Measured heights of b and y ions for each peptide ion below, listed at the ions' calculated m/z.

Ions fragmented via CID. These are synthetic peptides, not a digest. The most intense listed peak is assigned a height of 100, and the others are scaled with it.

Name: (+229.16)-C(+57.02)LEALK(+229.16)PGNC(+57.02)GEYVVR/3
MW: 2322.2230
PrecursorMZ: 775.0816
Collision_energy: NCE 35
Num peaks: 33
361.695 4 y6++
373.256 1 y3+
390.201 9 b1+
503.285 6 b2+
527.243 1 y9++
536.319 15 y4+
575.769 5 y10++
587.357 100 b6++
632.328 18 b3+
635.883 2 b7++
664.394 4 b8++
665.362 3 y5+
703.365 15 b4+
721.416 14 b9++
722.383 6 y6+
754.398 22 y11++
801.431 3 b10++
810.940 8 y12++
816.449 13 b5+
829.942 5 b11++
846.459 27 y13++
882.414 3 y7+
894.463 39 b12++
910.980 7 y14++
967.522 22 y15++
975.995 25 b13++
996.457 3 y8+
1025.529 24 b14++
1053.478 7 y9+
1075.063 16 b15++
1150.531 65 y10+
1173.707 10 b6+
1507.789 1 y11+

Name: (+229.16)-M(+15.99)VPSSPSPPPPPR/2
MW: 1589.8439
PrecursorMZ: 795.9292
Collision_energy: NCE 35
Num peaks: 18
369.224 2 y3+
377.206 21 b1+
466.277 4 y4+
476.274 27 b2+
509.769 2 y10++
558.296 2 y11++
563.330 5 y5+
573.327 2 b3+
607.830 2 y12++
660.359 35 b4+
747.415 15 y7+
844.468 28 y8+
931.476 19 b7+
1018.532 4 y10+
1028.528 2 b8+
1115.584 100 y11+
1125.581 1 b9+
1214.653 22 y12+

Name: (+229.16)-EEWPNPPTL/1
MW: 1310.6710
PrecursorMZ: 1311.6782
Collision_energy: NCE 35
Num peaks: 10
427.255 11 y4+
488.255 21 b2+
638.351 10 y6+
674.335 56 b3+
771.387 6 b4+
824.430 9 y7+
885.430 100 b5+
982.483 10 b6+
1079.536 1 b7+
1180.584 14 b8+

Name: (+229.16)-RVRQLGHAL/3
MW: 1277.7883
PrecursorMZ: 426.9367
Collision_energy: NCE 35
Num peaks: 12
132.102 5 y1+
203.139 14 y2+
319.685 2 y6++
321.224 7 b3++
340.198 2 y3+
385.253 7 b4++
386.271 2 b1+
397.219 2 y4+
441.795 5 b5++
470.306 19 b6++
538.836 100 b7++
574.354 44 b8++

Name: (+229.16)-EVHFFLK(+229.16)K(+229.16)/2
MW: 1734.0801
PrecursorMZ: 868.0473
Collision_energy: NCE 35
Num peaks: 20
359.213 29 b1+
371.708 3 b4++
376.276 28 y1+
458.281 35 b2+
501.784 2 b6++
570.881 14 y5++
595.340 43 b3+
639.410 39 y6++
680.413 30 b7++
688.945 67 y7++
733.534 34 y2+
742.409 49 b4+
846.618 100 y3+
889.477 19 b5+
993.686 63 y4+
1002.561 11 b6+
1140.755 60 y5+
1277.813 64 y6+
1359.819 22 b7+
1376.882 31 y7+

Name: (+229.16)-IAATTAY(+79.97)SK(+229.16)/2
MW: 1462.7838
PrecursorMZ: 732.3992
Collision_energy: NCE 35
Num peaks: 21
343.254 79 b1+
376.276 62 y1+
389.191 2 y4++
414.291 80 b2+
439.715 3 y5++
463.308 29 y2+
485.328 79 b3+
490.239 10 y6++
525.757 2 y7++
561.276 5 y8++
586.376 81 b4+
687.424 44 b5+
706.337 50 y3+
758.461 19 b6+
777.375 47 y4+
878.422 91 y5+
979.470 69 y6+
1001.491 17 b7+
1050.507 54 y7+
1088.523 18 b8+
1121.544 100 y8+

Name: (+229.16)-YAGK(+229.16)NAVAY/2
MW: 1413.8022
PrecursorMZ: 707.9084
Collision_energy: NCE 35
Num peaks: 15
393.234 7 b1+
439.779 4 b4++
447.766 1 y6++
464.271 5 b2+
496.800 14 b5++
521.292 1 b3+
532.319 73 b6++
581.853 100 b7++
617.371 68 b8++
878.550 1 b4+
894.525 1 y6+
951.546 8 y7+
1022.583 13 y8+
1063.630 1 b6+
1162.698 1 b7+

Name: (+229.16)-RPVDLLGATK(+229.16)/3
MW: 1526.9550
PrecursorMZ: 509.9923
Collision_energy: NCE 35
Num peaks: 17
291.700 1 b3++
349.213 100 b4++
376.276 8 y1+
386.271 1 b1+
405.755 14 b5++
462.297 27 b6++
477.323 19 y2+
490.808 12 b7++
526.327 13 b8++
548.361 9 y3+
576.851 4 b9++
605.382 32 y4+
697.419 3 b4+
718.466 6 y5+
810.503 3 b5+
831.550 27 y6+
923.588 2 b6+